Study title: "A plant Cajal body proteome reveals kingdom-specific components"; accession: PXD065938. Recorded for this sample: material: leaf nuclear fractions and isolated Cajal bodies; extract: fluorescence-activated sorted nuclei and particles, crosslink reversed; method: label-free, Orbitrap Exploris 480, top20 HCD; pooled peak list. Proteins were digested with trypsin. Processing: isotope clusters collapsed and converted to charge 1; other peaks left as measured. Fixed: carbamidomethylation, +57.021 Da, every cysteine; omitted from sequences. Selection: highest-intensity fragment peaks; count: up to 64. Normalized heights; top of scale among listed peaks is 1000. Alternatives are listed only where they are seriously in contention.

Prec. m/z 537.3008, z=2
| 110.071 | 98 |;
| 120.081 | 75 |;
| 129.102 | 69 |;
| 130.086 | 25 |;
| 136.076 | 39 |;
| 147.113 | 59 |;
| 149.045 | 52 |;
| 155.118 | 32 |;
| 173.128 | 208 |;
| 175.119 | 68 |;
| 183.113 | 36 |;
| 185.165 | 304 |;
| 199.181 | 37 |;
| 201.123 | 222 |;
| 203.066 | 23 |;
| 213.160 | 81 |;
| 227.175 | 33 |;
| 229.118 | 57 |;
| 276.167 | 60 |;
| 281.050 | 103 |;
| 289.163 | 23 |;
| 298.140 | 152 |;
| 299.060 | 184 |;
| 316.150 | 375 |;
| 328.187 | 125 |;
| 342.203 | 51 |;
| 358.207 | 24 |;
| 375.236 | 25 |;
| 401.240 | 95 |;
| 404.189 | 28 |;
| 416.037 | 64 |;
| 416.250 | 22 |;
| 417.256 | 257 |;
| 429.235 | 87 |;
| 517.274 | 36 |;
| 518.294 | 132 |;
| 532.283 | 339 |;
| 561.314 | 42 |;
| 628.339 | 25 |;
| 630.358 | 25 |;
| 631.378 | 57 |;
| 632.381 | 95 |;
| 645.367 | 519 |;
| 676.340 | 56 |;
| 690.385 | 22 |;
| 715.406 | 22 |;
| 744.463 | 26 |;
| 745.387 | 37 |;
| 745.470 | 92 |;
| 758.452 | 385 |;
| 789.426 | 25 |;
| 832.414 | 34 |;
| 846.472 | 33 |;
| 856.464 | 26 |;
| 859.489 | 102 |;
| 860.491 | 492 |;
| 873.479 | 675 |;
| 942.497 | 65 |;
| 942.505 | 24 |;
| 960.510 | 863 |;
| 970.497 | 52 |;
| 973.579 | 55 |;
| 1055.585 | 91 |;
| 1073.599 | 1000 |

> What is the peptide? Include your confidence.
LSDLLDNRK (0.99)

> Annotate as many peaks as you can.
[(129.102, "y(1)-H2O+"), (130.086, "y(1)-NH3+"), (147.113, "y(1)+"), (173.128, "a(2)+"), (183.113, "b(2)-H2O+"), (199.181, "internal LL-CO"), (201.123, "b(2)+"), (203.066, "internal SD"), (227.175, "internal LL"), (229.118, "internal DL"), (298.140, "b(3)-H2O+"), (316.150, "b(3)+"), (342.203, "internal DLL"), (401.240, "a(4)+"), (417.256, "y(3)+"), (429.235, "b(4)+"), (532.283, "y(4)+"), (628.339, "y(5)-NH3+"), (645.367, "y(5)+"), (758.452, "y(6)+"), (873.479, "y(7)+"), (942.497, "y(8)-H2O+"), (960.510, "y(8)+"), (1073.599, "precursor+")]

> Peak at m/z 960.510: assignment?
The annotation at m/z 960.510 is y(8)+, which stands for the last 8 residues (SDLLDNRK), charge 1+.

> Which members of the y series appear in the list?
y1, y3, y4, y5, y6, y7 and y8.

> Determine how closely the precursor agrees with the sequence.
The theoretical value, m/z 537.3011, yields a relative error of -0.6 ppm.